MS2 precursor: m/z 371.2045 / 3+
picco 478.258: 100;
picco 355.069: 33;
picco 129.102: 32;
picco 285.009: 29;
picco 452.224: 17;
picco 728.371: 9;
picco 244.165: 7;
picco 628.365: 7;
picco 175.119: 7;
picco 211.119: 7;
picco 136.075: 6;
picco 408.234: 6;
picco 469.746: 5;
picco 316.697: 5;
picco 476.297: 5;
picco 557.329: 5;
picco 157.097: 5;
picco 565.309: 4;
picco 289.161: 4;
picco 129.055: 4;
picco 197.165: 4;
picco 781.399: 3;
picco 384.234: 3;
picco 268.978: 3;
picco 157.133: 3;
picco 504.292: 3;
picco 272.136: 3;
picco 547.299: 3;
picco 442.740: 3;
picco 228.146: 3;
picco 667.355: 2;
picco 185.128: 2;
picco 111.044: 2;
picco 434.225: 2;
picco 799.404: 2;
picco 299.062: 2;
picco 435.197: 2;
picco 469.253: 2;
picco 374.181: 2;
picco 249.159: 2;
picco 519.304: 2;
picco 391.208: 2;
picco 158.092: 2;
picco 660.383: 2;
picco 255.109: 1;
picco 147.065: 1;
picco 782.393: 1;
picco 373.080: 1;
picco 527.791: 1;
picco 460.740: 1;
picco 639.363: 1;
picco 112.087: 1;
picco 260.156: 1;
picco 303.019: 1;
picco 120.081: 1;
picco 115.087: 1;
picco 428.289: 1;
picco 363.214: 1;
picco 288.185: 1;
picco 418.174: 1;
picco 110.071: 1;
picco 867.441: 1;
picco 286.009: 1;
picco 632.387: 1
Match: GVARYIYNR
Estimated confidence: near certain
Lower-ranked matches: nothing close
Formula: C50H78N16O13
Calculated mass: 1110.5934 Da
Precursor error: -1.6 ppm
Share of listed intensity explained: 59%
Cleavages seen: 8 of 8
From protein: HLA class II histocompatibility antigen, DQ beta 2 chain (HLA-DQB2, P05538)
Taxon: Homo sapiens
Neutral mass: 1110.592 Da
Fragment matches:
478.258 → y7(2+)
129.102 → a2
452.224 → y3
728.371 → y5
175.119 → y1
136.075 → immonium Y
469.746 → y7-NH3(2+)
157.097 → b2
565.309 → y4
289.161 → y2
384.234 → b4
504.292 → internal ARYI
272.136 → y2-NH3
547.299 → b5
442.740 → y6(2+)
228.146 → internal AR
434.225 → y6-NH3(2+)
435.197 → y3-NH3
469.253 → b8(2+)
519.304 → a5
391.208 → internal ARY
158.092 → y1-NH3
660.383 → b6
527.791 → y8(2+)
112.087 → immonium R-NH3
867.441 → y6-NH3
632.387 → a6

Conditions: Taxonomy: Homo sapiens. Enzymatic digestion was performed using trypsin. Fragmentation method: HCD.